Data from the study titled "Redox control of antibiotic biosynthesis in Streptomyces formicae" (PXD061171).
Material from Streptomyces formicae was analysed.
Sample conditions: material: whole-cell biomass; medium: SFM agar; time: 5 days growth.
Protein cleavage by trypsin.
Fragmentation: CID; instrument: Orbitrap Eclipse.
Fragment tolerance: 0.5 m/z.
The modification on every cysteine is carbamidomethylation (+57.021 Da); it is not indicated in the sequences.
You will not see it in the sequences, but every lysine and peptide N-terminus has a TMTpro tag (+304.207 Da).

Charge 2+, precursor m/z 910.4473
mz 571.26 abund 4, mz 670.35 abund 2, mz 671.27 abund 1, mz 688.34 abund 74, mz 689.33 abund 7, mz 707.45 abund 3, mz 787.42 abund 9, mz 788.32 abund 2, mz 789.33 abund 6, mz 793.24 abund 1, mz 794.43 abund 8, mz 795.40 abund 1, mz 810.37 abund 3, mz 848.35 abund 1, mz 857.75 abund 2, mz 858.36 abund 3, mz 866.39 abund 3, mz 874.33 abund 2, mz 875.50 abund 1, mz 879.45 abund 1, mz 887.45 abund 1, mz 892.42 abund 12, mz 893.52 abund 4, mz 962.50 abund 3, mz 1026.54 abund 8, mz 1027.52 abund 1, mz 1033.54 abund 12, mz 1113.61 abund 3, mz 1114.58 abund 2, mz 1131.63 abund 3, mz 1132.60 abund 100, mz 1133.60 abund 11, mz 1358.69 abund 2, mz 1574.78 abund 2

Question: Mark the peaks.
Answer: 688.34: y6, 787.42: y7, 858.36: y8, 1026.54: y10, 1113.61: y11, 707.45: b4, 794.43: b5, 962.50: b7, 1033.54: b8, 1132.60: b9, 1358.69: b11, 1574.78: b13, 670.35: y6-H2O, 788.32: y7 iso1, 795.40: b5 iso1, 1027.52: y10 iso1, 1133.60: b9 iso1

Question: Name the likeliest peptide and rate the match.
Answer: {"TDDASPAAVPESEQV": "99%"}

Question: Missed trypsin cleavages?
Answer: It has none.

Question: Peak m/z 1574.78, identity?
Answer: m/z: 1574.78 | Ion: b13 | Description: the first 13 residues (TDDASPAAVPESE), charge 1+

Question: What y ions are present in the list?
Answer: y6, y7, y8, y10 and y11.